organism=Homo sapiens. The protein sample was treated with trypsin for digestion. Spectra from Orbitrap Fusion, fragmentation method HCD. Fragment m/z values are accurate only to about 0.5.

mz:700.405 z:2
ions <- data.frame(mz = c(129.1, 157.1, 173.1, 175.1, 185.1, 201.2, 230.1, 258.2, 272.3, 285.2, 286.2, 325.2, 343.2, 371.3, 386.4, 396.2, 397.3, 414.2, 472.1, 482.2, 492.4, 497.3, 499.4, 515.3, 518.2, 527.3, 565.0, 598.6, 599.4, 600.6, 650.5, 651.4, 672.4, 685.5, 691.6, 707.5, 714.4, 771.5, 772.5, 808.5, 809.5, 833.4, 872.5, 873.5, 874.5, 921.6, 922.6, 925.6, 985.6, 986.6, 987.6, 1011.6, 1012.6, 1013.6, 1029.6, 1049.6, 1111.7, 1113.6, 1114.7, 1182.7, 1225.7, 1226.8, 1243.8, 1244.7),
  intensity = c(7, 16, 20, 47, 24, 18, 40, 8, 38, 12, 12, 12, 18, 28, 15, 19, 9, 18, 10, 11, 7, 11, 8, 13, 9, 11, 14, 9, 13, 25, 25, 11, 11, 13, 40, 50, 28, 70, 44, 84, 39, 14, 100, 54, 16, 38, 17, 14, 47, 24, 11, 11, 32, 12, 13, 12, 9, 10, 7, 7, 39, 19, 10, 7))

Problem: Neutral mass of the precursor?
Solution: Using (m/z − 1.00728) × 2, the mass is 1398.795 Da.

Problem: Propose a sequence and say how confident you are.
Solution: SLAVSGLGVIGRDR
P(correct): 0.99

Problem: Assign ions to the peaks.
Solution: 157.1 (y1-H2O); 173.1 (a2); 175.1 (y1); 201.2 (b2); 272.3 (b3); 343.2 (a4); 371.3 (b4); 472.1 (y9²⁺); 497.3 (b6-H2O); 515.3 (b6); 565.0 (y11²⁺); 599.4 (y5-NH3); 600.6 (y12²⁺); 685.5 (b8); 691.6 (precursor-H2O²⁺); 772.5 (y7); 925.6 (y9-NH3); 1011.6 (y10-H2O); 1012.6 (y10-NH3); 1013.6 (y10-NH3 isotope); 1029.6 (y10); 1182.7 (y12-NH3); 1225.7 (b13); 1226.8 (b13 isotope)